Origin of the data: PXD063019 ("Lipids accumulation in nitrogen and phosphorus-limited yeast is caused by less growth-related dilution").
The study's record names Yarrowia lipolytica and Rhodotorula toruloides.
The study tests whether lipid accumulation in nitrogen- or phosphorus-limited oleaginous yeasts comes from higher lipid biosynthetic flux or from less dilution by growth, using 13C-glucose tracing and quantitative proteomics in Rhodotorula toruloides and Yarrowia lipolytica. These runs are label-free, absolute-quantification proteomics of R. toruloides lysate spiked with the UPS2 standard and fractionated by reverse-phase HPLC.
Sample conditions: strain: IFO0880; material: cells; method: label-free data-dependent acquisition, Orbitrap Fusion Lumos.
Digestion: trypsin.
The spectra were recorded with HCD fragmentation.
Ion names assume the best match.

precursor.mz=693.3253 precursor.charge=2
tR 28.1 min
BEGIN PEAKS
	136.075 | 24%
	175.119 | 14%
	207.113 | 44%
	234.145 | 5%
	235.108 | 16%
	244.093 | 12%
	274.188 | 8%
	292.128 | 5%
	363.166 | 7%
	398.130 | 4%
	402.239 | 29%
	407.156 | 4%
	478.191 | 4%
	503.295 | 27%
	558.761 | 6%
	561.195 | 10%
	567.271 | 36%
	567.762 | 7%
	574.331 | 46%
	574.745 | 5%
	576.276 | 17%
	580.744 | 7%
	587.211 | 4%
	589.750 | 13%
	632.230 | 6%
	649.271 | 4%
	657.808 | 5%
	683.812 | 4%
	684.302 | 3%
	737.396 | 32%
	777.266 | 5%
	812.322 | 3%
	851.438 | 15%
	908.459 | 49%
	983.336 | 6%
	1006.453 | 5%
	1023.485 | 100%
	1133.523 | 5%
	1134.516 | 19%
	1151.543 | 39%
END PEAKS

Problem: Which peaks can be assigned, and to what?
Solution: y1+ +R at 175.119, y2+ +V at 274.188, y4+ +TQ at 503.295, y5+ +A at 574.331, y6+ +Y at 737.396, y7+ +N at 851.438, y8+ +G at 908.459, y9+ +D at 1023.485, y10+ +Q at 1151.543, y10++ at 576.276, y11++ +Y at 657.808, b2+ +AY at 235.108, b3+ +Q at 363.166, b4+ +D at 478.191, b7+ +GNY at 812.322, y9-NH3+ at 1006.453, y10-NH3+ at 1134.516, y10-H2O++ at 567.271, y10-NH3++ at 567.762, b6-NH3+ at 632.230, a2+ at 207.113, internal QD at 244.093, internal YQ at 292.128, internal YQD at 407.156, immonium Y at 136.075

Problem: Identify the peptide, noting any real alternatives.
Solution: AYQDGNYATQVR
Est. probability: 0.99

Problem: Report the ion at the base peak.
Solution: At m/z 1023.485: y9+, corresponding to the last 9 residues (DGNYATQVR), charge 1+.

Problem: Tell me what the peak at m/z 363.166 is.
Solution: Peak m/z 363.166 -> b3+: the first 3 residues (AYQ), charge 1+.

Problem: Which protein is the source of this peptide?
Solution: FGENESH: predicted gene_7.251 protein (FGENESH: predicted gene_7.251, A0A0K3CHP1, Rhodotorula toruloides), residues 526 to 537 (shared; other genes: 1).

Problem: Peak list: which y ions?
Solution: y1, y2, y4, y5, y6, y7, y8, y9, y10 and y11.